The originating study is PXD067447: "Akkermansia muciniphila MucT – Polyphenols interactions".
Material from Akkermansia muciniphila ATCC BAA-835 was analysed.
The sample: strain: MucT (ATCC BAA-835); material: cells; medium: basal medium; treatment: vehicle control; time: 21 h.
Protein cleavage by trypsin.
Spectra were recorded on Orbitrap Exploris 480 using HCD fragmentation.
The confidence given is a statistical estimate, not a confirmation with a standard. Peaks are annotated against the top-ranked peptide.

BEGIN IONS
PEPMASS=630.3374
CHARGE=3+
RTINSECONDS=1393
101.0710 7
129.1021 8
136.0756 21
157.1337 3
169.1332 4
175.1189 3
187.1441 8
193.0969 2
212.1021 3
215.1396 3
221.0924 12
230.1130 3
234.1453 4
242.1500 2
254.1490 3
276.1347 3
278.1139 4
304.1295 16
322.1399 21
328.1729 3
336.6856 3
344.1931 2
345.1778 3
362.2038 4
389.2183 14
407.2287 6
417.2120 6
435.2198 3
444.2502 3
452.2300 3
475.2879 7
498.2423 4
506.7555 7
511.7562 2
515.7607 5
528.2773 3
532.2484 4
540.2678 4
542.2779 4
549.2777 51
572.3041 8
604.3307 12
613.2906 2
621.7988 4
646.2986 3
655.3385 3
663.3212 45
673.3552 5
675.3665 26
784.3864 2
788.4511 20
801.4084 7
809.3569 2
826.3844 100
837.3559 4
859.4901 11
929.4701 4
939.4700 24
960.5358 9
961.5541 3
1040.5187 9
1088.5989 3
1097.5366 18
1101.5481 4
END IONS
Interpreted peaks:
mz,ion
675.37,y6
788.45,y7
604.33,y5
859.49,y8
960.54,y9
572.30,b5
129.10,y1-H2O
801.41,b7
506.76,b9-H2O++
475.29,y4
101.07,Imm-Q
673.36,b6
515.76,b9++
1101.55,b10
929.47,b8
542.28,b10-H2O++
234.15,y2
362.20,y3
444.25,b4
1088.60,y10
328.17,b6-H2O++
655.34,b6-H2O
345.18,y3-NH3
344.19,y3-H2O
784.39,b7-NH3
Candidate: KSDLQTQQTALAELQSK (prob. 0.99)
Calculated mass: 1887.9902 Da
Cleavages seen: 12 of 16
Looks chimeric with: YGTIYNPYNR [z=2] - y1 175.12, b2 221.09, b3 322.14, y4 549.28, y5 663.32, y6 826.38, y7 939.47, y8 1040.52, y9 1097.54